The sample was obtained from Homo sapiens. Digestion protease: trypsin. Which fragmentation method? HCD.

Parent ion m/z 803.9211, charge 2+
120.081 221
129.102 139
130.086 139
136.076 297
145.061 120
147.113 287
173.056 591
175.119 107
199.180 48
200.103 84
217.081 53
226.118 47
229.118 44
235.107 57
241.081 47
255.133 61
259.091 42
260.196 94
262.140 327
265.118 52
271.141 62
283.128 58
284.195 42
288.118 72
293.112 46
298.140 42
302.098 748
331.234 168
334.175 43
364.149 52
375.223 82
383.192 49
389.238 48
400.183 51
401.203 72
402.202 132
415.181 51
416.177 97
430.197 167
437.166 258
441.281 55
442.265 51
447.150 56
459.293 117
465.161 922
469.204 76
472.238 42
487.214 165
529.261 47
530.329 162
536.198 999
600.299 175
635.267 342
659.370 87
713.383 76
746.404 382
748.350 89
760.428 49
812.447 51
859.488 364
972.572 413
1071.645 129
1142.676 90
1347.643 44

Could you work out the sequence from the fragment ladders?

The precursor m/z of 803.9211 at charge 2+ translates to a neutral mass of 1605.828 Da.

Start at 19.018 (water plus a proton) and follow the y series from the C-terminus:
y1 147.113: +128.095 = K
y2 260.196: +113.083 = L/I
y3 331.234: +71.038 = A
y4 459.293: +128.059 = Q
y5 530.329: +71.036 = A
y6 659.370: +129.041 = E
y7 746.404: +87.034 = S
y8 859.488: +113.084 = L/I
y9 972.572: +113.084 = L/I
y10 1071.645: +99.073 = V
y11 1142.676: +71.031 = A
From the final y ion to the full peptide (MH+): 464.16 = an unassigned stretch

With a proton (1.007) as the starting point, the b ladder from the N-terminus reads:
b 173.056: +172.049 = tentatively D + G, order unknown
b 302.098: +129.042 = E
b 465.161: +163.063 = Y
b 536.198: +71.037 = A
b 635.267: +99.069 = V
b 748.350: +113.083 = L/I
b 1347.643: +599.293 = an unassigned stretch
Step from the last b ion to MH+ less water: 241.18 = tentatively K + L/I, order unknown

The steps fix (172.049 Da)EYAVLLSEAQALK, where a mass stands for residues that they leave open. Any L could be I.

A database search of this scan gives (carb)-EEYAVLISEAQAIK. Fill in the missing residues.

(carb)-E weighs 172.048, for the gap of 172.049.
Total: 1605.825 Da calculated, 1605.828 Da from the precursor.

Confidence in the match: 99%
Peak annotations: 147.113 (y1) | 260.196 (y2) | 331.234 (y3) | 459.293 (y4) | 530.329 (y5) | 659.370 (y6) | 746.404 (y7) | 859.488 (y8) | 972.572 (y9) | 1071.645 (y10) | 1142.676 (y11) | 173.056 (b1) | 302.098 (b2) | 465.161 (b3) | 536.198 (b4) | 635.267 (b5) | 748.350 (b6) | 1347.643 (b12) | 129.102 (y1-18) | 130.086 (y1-17) | 441.281 (y4-18) | 442.265 (y4-17) | 447.150 (b3-18) | 145.061 (a1) | 437.166 (a3) | 200.103 (AQ internal) | 217.081 (SE internal) | 235.107 (YA internal) | 265.118 (EY-28 internal) | 271.141 (AQA internal) | 284.195 (AVL internal) | 288.118 (SEA internal) | 293.112 (EY internal) | 334.175 (YAV internal) | 364.149 (EYA internal) | 400.183 (EAQA internal) | 401.203 (ISEA internal) | 416.177 (SEAQ internal) | 136.076 (Imm-Y)